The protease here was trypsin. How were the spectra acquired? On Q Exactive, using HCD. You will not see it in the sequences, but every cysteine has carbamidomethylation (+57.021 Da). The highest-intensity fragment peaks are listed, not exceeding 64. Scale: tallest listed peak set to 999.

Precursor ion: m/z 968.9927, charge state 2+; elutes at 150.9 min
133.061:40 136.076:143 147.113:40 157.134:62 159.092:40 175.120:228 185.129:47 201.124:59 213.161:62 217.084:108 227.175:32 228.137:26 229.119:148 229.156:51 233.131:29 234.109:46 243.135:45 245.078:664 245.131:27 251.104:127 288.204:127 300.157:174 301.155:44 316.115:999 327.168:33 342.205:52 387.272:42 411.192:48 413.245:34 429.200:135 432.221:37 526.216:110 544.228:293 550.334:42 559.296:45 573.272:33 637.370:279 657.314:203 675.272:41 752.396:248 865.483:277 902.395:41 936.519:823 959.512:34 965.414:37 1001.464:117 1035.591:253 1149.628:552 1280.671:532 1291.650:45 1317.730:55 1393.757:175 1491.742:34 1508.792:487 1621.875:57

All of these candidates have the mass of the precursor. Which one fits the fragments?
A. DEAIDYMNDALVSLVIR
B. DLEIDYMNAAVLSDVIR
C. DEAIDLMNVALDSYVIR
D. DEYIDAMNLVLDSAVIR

The answer is DEAIDLMNVALDSYVIR, option C.

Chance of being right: 0.99
Ions assigned:
175.12: y1
288.20: y2
387.27: y3
550.33: y4
637.37: y5
752.40: y6
865.48: y7
936.52: y8
1035.59: y9
1149.63: y10
1280.67: y11
1393.76: y12
1508.79: y13
1621.88: y14
245.08: b2
316.12: b3
429.20: b4
544.23: b5
657.31: b6
902.40: b8
1001.46: b9
411.19: b4-H2O
526.22: b5-H2O
217.08: a2
157.13: int. AI-CO
185.13: int. AI
201.12: int. ID-CO
213.16: int. VI
229.12: int. ID
245.13: int. LM
251.10: int. SY
300.16: int. AID
342.21: int. IDL
136.08: Y immonium